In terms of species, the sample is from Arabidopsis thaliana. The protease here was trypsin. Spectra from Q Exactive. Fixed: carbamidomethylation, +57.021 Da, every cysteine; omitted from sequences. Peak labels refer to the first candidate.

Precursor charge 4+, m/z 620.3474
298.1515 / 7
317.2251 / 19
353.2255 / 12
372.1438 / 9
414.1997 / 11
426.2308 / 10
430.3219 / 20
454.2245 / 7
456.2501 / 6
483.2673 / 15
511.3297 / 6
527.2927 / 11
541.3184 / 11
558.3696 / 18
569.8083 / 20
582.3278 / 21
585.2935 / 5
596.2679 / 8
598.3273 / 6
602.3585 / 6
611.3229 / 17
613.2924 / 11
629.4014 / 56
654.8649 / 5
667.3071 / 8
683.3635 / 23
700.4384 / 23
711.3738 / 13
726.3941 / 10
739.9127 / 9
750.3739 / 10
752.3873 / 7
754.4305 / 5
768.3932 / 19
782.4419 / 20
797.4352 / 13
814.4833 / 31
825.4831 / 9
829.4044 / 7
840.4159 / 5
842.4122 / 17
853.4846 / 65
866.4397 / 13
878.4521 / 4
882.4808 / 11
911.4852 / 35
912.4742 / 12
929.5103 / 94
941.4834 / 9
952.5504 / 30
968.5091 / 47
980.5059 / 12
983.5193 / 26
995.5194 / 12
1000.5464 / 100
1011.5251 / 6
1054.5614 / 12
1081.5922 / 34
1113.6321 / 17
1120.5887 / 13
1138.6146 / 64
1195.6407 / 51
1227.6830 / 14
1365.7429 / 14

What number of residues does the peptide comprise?
25 amino acid residues.

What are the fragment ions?
629.4014: y6, 700.4384: y7 +A, 814.4833: y8 +N, 929.5103: y9 +D, 1000.5464: y10 +A, 1113.6321: y11 +I, 1227.6830: y12 +N, 853.4846: b9, 952.5504: b10 +V, 1081.5922: b11 +E, 1138.6146: b12 +G, 569.8083: b12++, 1365.7429: b14 +LN, 739.9127: b15++ +I, 912.4742: y9-NH3, 456.2501: y9-H2O++, 983.5193: y10-NH3, 825.4831: a9, 414.1997: int. EGLN

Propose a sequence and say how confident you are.
AVSIKPEAGVEGLNIADNAAQLIGK - 0.98

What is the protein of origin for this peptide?
Cysteine synthase, chloroplastic/chromoplastic (OASB, P47999), residues 61 to 85.

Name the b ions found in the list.
b9, b10, b11, b12, b14 and b15.

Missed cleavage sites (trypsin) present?
No missed sites.